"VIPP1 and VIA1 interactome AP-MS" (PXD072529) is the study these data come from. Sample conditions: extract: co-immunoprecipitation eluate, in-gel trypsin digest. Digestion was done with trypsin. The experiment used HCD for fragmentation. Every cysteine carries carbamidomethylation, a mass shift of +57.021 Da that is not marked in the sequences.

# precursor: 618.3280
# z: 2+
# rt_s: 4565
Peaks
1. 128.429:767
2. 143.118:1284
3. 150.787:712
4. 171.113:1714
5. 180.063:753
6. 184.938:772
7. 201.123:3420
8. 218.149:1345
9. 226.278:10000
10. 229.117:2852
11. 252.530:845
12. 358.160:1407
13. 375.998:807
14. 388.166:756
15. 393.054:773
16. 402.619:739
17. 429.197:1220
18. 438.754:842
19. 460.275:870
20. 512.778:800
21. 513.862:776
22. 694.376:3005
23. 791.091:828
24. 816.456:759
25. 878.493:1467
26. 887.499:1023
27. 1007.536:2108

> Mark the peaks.
218.149 = y2 +AK, 460.275 = y4 +IE, 694.376 = y6 +SF, 878.493 = y8 +AI, 1007.536 = y9 +E, 229.117 = b2 +VE, 358.160 = b3 +E, 429.197 = b4 +A, 201.123 = a2

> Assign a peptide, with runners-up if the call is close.
VEEAISFIEAK (99%)

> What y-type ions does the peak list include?
y2, y4, y6, y8 and y9.

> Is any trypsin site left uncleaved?
No.